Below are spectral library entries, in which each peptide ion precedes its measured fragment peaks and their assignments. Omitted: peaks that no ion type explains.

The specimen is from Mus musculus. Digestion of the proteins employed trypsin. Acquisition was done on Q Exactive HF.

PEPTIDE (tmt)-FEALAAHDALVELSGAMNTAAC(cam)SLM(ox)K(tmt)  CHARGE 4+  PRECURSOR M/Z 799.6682
[102.056 5] <imm(E)>,
[104.054 15] <imm(M)>,
[110.072 33] <imm(H)>,
[120.081 20] <imm(F)>,
[133.043 5] <imm(C(cam))>,
[173.092 7] <internal TA>,
[198.088 8] <internal NT-H2O>,
[201.087 6] <internal EA>,
[216.098 12] <internal NT>,
[229.119 6] <internal VE>,
[230.171 36] <whole tag>,
[246.091 4] <internal MN>,
[253.094 6] <internal HD>,
[300.156 4] <internal DAL>,
[376.276 49] <y1>,
[459.314 26] <y2-CH4SO>,
[485.274 8] <b7++>,
[523.311 17] <y2>,
[542.786 72] <b8++>,
[572.399 14] <y3-CH4SO>,
[577.318 7] <b3>,
[578.305 100] <b9++>,
[634.847 59] <b10++>,
[636.392 7] <y3>,
[659.432 19] <y4-CH4SO>,
[684.382 30] <b11++>,
[690.403 12] <b4>,
[723.427 11] <y4>,
[748.903 43] <b12++>,
[761.442 20] <b5>,
[805.445 8] <b13++>,
[819.462 20] <y5-CH4SO>,
[832.480 29] <b6>,
[839.954 5] <b14-H2O++>,
[868.463 8] <b15-H2O++>,
[883.458 5] <y5>,
[890.498 17] <y6-CH4SO>,
[954.490 5] <y6>,
[961.535 6] <y7-CH4SO>,
[1084.565 4] <b8>,
[1155.599 5] <b9>
P(correct): 99%

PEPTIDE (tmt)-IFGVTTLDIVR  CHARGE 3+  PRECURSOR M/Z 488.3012
[112.088 3] <imm(R-NH3)>,
[120.081 10] <imm(F)>,
[157.098 4] <internal GV>,
[158.093 6] <y1-NH3>,
[175.108 6] <internal TT-CO>,
[175.119 35] <y1>,
[183.114 2] <internal VT-H2O>,
[185.092 10] <internal TT-H2O>,
[185.165 4] <internal IV-CO>,
[187.144 12] <internal TL-CO>,
[201.124 13] <internal VT>,
[203.103 3] <internal TT>,
[213.160 3] <internal IV>,
[215.140 4] <internal TL>,
[229.119 13] <internal LD>,
[230.171 40] <whole tag>,
[257.161 14] <y2-NH3>,
[274.188 10] <y2>,
[312.156 1] <internal TLD-H2O>,
[315.260 24] <a1>,
[330.167 7] <internal TLD>,
[342.203 3] <internal LDI>,
[343.255 37] <b1>,
[370.246 3] <y3-NH3>,
[387.272 44] <y3>,
[431.216 2] <internal TTLD>,
[462.329 6] <a2>,
[485.272 4] <y4-NH3>,
[490.324 36] <b2>,
[502.300 46] <y4>,
[519.350 5] <a3>,
[547.346 100] <b3>,
[615.384 24] <y5>,
[618.419 19] <a4>,
[646.414 23] <b4>,
[716.432 15] <y6>,
[729.451 12] <b5-H2O>,
[747.460 6] <b5>,
[817.479 8] <y7>,
[830.502 4] <b6-H2O>
P(correct): 99%

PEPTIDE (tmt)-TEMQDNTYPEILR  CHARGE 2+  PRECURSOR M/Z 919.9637
[101.072 6] <imm(Q)>,
[112.088 4] <imm(R-NH3)>,
[136.076 18] <imm(Y)>,
[158.093 7] <y1-NH3>,
[175.119 37] <y1>,
[230.171 100] <whole tag>,
[271.177 4] <y2-NH3>,
[303.223 8] <a1>,
[331.218 11] <b1>,
[340.187 9] <internal PEI>,
[401.288 11] <y3>,
[432.266 9] <a2>,
[460.261 20] <b2>,
[591.302 12] <b3>,
[610.357 5] <y5-NH3>,
[627.383 11] <y5>,
[719.361 7] <b4>,
[790.444 5] <y6>,
[834.389 18] <b5>,
[948.431 9] <b6>,
[988.510 4] <y8-NH3>,
[1005.545 20] <y8>,
[1021.486 5] <a7>,
[1031.464 8] <b7-H2O>,
[1049.477 11] <b7>,
[1120.563 4] <y9>,
[1184.546 4] <a8>,
[1212.541 4] <b8>,
[1508.703 4] <y12>
P(correct): 99%

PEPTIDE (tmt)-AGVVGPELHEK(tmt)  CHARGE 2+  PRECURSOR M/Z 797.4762
[110.072 14] <imm(H)>,
[155.082 3] <internal GP>,
[227.103 4] <internal PE>,
[230.170 100] <whole tag>,
[267.109 3] <internal HE>,
[273.213 14] <a1>,
[284.124 6] <internal GPE>,
[301.207 14] <b1>,
[358.229 32] <b2>,
[376.276 40] <y1>,
[429.303 34] <a3>,
[457.298 54] <b3>,
[487.309 3] <y2-H2O>,
[505.319 29] <y2>,
[528.371 9] <a4>,
[556.367 28] <b4>,
[585.393 3] <a5>,
[613.388 27] <b5>,
[642.379 29] <y3>,
[755.462 14] <y4>,
[811.487 8] <a7>,
[839.484 24] <b7>,
[924.574 5] <a8>,
[952.568 16] <b8>,
[981.560 10] <y6>,
[1038.581 20] <y7>,
[1089.626 7] <b9>,
[1137.650 10] <y8>,
[1218.667 5] <b10>,
[1293.735 4] <y10>
P(correct): 99%